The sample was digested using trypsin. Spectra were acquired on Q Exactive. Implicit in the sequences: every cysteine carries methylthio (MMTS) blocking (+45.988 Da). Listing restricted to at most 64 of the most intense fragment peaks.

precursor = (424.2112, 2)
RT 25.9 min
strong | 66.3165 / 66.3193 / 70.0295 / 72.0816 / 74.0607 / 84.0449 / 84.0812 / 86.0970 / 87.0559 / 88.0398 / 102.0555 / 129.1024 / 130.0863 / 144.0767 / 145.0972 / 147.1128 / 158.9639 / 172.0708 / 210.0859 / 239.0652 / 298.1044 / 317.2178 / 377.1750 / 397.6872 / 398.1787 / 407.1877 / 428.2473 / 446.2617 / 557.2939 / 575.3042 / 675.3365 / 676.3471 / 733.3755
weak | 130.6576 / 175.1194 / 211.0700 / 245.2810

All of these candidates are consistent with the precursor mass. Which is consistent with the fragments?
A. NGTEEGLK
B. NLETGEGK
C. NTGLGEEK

A

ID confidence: 0.99
Fragment matches:
  74.06 imm T
  84.04 imm E-H2O
  84.08 imm K-NH3
  86.10 imm L/I
  87.06 a1
  102.06 imm E
  129.10 y1-H2O
  130.09 y1-NH3
  144.08 a2
  147.11 y1
  172.07 b2
  317.22 y3
  428.25 y4-H2O
  446.26 y4
  557.29 y5-H2O
  575.30 y5
  676.35 y6
  733.38 y7